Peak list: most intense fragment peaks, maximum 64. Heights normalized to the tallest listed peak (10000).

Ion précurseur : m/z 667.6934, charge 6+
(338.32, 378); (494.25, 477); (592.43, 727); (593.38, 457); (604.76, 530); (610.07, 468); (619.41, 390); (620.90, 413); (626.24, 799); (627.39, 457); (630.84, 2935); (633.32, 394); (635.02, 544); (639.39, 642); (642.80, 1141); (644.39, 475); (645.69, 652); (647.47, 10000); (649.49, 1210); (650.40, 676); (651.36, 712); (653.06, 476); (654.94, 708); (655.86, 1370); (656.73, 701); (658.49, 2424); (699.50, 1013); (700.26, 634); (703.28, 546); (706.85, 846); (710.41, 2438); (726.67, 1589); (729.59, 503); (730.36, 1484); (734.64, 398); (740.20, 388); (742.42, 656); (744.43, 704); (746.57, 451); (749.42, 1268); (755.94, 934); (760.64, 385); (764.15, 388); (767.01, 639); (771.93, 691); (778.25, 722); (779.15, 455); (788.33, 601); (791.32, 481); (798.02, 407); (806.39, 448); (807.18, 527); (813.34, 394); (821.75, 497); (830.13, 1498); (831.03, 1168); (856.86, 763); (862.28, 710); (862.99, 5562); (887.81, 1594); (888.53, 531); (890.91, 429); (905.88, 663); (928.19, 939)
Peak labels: -
Peptide: no reliable match

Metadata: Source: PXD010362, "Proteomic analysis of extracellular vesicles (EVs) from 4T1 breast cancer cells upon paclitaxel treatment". The biological material was derived from Mus musculus. EVs isolated from conditioned EV-depleted medium by sequential ultracentrifugation; 17 µg protein digested in solution, StageTip desalted; nano-RP LC (Ultimate 3000) coupled to LTQ Orbitrap Elite, LC-MS/MS. Conditions of this sample: strain: 4T1; material: extracellular vesicles; treatment: vehicle (cremophor); time: 72 h; medium: EV-depleted medium with 5% FBS. Spectra from LTQ Orbitrap Elite. Fragment m/z values are accurate only to about 0.5.